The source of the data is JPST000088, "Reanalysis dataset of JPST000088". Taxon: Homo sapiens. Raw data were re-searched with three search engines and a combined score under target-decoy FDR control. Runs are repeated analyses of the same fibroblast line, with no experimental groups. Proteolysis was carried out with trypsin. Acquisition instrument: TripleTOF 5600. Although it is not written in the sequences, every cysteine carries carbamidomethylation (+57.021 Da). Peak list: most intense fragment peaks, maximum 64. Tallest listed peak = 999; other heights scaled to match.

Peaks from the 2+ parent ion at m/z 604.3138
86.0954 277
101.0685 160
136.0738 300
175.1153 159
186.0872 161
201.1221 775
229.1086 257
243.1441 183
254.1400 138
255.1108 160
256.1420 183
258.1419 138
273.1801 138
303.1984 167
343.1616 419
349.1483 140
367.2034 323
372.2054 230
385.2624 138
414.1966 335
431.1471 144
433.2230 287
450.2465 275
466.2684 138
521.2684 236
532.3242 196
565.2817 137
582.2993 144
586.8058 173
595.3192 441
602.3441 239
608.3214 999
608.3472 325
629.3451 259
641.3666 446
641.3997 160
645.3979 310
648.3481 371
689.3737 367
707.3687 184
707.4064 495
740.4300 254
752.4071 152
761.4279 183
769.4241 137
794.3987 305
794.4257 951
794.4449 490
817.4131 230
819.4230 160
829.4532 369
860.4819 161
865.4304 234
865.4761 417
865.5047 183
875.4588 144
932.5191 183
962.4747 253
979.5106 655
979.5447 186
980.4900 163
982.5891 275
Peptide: DLNASVSAFQR (99%)
PTMs: none | Chemical formula: C51H82N16O18 | Monoisotopic mass: 1206.5993 Da | Bonds covered: 5 of 10 | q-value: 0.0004 | Residues whose order the peaks leave open: D1-L2, S5-V6, S7-A8, F9-R11
Peak assignments: 86.0954 = immonium L/I | 201.1221 = a2 | 343.1616 = b3 | 414.1966 = b4 | 433.2230 = y8 2+ | 450.2465 = y3 | 582.2993 = b6-H2O | 608.3214 = y5 | 689.3737 = y6-H2O | 794.4257 = y7 | 962.4747 = y9-NH3 | 979.5106 = y9